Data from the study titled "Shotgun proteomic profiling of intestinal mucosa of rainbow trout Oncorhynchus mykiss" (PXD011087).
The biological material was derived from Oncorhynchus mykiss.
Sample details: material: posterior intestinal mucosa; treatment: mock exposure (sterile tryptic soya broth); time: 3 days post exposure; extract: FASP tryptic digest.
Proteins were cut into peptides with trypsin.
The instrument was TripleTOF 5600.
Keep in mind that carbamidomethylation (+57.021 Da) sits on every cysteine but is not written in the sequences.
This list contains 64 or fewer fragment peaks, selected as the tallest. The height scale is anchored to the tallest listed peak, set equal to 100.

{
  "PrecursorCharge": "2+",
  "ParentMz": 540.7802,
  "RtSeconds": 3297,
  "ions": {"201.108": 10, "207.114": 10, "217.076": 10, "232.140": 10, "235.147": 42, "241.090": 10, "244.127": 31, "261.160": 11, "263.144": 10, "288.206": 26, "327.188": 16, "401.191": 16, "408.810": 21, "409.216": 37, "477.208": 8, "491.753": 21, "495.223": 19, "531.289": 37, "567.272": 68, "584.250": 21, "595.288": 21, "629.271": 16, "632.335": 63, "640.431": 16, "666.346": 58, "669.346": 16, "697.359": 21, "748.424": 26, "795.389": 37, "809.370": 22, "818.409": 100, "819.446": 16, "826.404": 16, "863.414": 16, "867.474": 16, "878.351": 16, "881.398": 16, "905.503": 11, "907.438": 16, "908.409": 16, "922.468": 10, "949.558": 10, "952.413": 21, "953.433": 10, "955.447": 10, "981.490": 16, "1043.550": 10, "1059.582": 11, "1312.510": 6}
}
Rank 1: VYWTDLAGR, 98%
Modifications: none
Cleavages seen: 5 of 8
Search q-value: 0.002
Precursor neutral mass: 1079.546 Da
Annotation: 232.140 y2 | 235.147 a2 | 263.144 b2 | 401.191 y7-NH3(2+) | 531.289 y5 | 632.335 y6 | 818.409 y7 | 981.490 y8